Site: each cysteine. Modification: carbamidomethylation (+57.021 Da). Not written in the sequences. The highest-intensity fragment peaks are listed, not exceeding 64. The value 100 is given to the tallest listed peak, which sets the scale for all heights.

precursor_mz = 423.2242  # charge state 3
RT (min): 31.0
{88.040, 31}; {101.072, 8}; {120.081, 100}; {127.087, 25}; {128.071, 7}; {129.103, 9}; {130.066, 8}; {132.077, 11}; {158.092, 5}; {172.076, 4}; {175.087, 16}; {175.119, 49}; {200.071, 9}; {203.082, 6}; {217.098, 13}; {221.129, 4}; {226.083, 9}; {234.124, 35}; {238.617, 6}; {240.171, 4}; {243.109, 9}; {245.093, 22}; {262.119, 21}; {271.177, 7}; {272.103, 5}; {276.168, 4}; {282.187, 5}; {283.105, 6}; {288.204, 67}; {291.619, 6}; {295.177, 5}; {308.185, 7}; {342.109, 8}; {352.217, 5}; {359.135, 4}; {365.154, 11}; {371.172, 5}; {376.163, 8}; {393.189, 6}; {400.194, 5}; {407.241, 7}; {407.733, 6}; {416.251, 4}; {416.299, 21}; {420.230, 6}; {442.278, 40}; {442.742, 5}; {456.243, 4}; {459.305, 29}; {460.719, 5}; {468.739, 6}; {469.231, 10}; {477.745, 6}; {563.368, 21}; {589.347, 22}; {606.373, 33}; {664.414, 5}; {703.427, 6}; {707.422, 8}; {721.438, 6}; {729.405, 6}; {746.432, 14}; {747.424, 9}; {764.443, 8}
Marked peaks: 120.08 = immonium F | 288.20 = y2 | 175.12 = y1 | 442.28 = y3-NH3 | 234.12 = a2 | 606.37 = y4 | 459.31 = y3 | 589.35 = y4-NH3 | 245.09 = b2-NH3 | 262.12 = b2 | 746.43 = y6-H2O | 243.11 = internal-NQ | 707.42 = y5 | 764.44 = y6 | 376.16 = b3 | 101.07 = immonium Q | 271.18 = y2-NH3 | 295.18 = y4-NH3^2 | 158.09 = y1-NH3 | 359.14 = b3-NH3
Likeliest peptide: NFNQGTFK[+43.0058]IR (confidence 90%)
Chemical formula: C56H86N18O16 | Calculated mass: 1266.6469 Da | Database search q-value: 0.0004 | Neutral mass: 1266.651 Da

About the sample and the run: The sample was taken from Candidatus Nitrospira inopinata. Digestion of the proteins employed trypsin. Which instrument and fragmentation? Q Exactive HF and HCD.